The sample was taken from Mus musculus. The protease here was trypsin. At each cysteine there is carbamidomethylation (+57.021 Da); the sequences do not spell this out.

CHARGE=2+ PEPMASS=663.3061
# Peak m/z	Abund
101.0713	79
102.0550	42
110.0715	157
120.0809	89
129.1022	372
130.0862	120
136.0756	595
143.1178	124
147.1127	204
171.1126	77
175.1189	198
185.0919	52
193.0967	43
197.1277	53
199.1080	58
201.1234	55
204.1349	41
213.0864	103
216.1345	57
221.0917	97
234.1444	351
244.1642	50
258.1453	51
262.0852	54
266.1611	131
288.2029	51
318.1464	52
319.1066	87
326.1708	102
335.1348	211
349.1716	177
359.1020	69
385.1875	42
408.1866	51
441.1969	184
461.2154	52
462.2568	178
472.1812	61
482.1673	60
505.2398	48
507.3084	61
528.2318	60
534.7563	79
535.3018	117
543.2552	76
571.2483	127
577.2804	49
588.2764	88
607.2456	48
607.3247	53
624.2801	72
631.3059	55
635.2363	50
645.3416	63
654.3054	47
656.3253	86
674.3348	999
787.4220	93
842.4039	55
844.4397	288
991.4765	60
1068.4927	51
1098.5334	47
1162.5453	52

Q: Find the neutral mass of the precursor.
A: 1324.598 Da, which is the difference m/z − 1.00728 multiplied by 2.

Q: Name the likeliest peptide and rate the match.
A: YGNM(+15.99)GLPDIDSK (prob. 99%)

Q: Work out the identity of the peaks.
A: 674.3348 [y6], 136.0756 [immonium Y], 129.1022 [y1-H2O], 234.1444 [y2], 844.4397 [y8], 335.1348 [b3], 147.1127 [y1], 441.1969 [internal PDID], 462.2568 [y4], 349.1716 [y3], 143.1178 [internal GL-CO], 130.0862 [y1-NH3], 213.0864 [internal PD], 326.1708 [internal LPD], 221.0917 [b2], 787.4220 [y7], 588.2764 [b6-CH4SO], 319.1066 [internal GNM(+15.99)], 656.3253 [y6-H2O], 171.1126 [internal GL], 528.2318 [internal PDIDS], 482.1673 [b4], 991.4765 [y9], 216.1345 [y2-H2O], 631.3059 [parent-CH4SO++], 262.0852 [internal NM(+15.99)], 1162.5453 [y11], 318.1464 [internal M(+15.99)GL], 185.0919 [internal PD-CO], 577.2804 [y5], 654.3054 [parent-H2O++], 193.0967 [a2]